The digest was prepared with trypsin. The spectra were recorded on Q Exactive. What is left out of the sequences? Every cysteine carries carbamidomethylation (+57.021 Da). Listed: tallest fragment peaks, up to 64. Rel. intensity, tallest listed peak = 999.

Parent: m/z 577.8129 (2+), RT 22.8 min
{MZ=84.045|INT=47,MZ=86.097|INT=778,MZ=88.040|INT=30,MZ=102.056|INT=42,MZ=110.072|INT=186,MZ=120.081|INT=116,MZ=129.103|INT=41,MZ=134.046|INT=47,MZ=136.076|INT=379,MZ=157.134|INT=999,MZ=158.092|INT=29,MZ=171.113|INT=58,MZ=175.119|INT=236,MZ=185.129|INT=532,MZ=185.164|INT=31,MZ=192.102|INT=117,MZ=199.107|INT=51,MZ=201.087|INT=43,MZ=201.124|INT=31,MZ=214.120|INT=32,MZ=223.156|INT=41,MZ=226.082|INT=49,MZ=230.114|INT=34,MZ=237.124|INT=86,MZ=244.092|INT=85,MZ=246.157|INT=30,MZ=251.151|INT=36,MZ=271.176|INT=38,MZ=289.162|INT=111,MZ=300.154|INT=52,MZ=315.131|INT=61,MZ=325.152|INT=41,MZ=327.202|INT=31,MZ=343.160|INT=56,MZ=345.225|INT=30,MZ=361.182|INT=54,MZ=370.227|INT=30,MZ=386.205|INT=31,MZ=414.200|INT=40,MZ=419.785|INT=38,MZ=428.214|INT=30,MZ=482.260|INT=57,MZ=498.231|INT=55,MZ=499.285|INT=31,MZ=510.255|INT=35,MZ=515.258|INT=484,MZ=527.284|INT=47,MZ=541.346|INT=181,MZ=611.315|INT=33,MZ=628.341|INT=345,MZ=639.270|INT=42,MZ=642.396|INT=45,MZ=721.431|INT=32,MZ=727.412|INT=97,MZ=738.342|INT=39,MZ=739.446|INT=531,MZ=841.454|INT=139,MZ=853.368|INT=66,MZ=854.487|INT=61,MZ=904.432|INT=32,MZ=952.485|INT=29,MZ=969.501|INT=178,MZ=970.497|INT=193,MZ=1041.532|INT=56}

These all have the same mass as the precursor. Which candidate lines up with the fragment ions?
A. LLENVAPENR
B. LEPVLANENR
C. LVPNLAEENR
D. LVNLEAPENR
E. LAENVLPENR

E - LAENVLPENR. Tally of matched b and y ions: 4 for A, 3 for B, 3 for C, 5 for D and 11 for E.

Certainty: 0.99
Interpreted peaks: 175.119 y1, 289.162 y2, 515.258 y4, 628.341 y5, 727.412 y6, 841.454 y7, 970.497 y8, 1041.532 y9, 185.129 b2, 428.214 b4, 527.284 b5, 158.092 y1-NH3, 498.231 y4-NH3, 611.315 y5-NH3, 952.485 y8-H2O, 510.255 b5-NH3, 157.134 a2, 499.285 a5, 201.087 int(AE), 214.120 int(NV), 226.082 int(EN-H2O), 244.092 int(EN), 315.131 int(AEN), 325.152 int(ENV-H2O), 327.202 int(NVL), 343.160 int(ENV), 414.200 int(AENV), 84.045 imm. E-H2O, 86.097 imm. L/I, 102.056 imm. E